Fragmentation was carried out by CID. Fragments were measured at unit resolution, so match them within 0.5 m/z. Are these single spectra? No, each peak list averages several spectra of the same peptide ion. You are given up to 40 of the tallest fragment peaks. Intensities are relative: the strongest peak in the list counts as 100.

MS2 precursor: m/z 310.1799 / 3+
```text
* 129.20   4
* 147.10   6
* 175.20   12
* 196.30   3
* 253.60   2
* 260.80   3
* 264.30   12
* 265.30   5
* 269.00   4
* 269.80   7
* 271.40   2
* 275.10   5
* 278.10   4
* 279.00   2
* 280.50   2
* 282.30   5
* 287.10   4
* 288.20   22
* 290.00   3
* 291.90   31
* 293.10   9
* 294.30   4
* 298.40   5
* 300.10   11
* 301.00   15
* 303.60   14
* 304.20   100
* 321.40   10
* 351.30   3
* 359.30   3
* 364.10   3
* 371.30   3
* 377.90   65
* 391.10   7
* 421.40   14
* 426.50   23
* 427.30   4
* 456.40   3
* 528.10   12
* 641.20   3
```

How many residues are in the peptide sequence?
A total of 8 residues.

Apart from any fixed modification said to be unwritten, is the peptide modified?
None.

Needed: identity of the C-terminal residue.
Lysine [K].

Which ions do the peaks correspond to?
y3 +PFK 391.10 | y4 +H 528.10 | y5^2+ +L 321.40 | y6^2+ +L 377.90 | y7^2+ +S 421.40 | b2 +SS 175.20 | b3 +L 288.20 | b5^2+ +LH 269.80 | prec-H2O^3+ 304.20

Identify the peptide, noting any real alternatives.
SSLLHPFK (0.99)

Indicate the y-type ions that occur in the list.
y3, y4, y5, y6 and y7.

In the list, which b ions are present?
b2, b3 and b5.

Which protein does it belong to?
Uncharacterized protein C7D4.13c (SPAC7D4.13c, O14268), residues 118 to 125.